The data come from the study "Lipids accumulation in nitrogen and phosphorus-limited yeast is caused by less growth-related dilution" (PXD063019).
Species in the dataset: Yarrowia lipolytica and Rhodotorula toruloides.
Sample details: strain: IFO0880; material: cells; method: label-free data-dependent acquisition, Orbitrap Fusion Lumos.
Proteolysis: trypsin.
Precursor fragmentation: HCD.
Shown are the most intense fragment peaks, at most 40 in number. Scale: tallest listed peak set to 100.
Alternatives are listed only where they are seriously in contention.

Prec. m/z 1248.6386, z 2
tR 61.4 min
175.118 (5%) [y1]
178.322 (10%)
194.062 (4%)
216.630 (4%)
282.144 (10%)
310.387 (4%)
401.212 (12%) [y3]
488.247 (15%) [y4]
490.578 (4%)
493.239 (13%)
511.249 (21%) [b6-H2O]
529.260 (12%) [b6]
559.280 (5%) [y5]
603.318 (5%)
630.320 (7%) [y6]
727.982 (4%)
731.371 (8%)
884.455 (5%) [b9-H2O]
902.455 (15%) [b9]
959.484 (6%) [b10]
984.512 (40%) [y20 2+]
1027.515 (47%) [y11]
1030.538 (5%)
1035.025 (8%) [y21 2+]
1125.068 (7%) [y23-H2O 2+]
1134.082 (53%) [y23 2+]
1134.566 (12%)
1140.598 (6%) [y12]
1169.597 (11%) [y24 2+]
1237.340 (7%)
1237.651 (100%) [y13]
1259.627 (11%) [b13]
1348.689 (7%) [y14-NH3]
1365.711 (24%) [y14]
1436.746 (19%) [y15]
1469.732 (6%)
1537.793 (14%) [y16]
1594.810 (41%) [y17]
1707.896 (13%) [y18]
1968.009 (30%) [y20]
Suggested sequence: SAAPTTPYLGTAQPLPASAAAASPER - almost certain
Mods: none
Molecular formula: C109H174N30O37
Precursor error: -1.2 ppm
Cleavages seen: 17 of 25
Neutral mass: 2495.263 Da
Residues whose order the peaks leave open: S1-A2, P4-T5, P7-Y8, P16-A20, P24-E25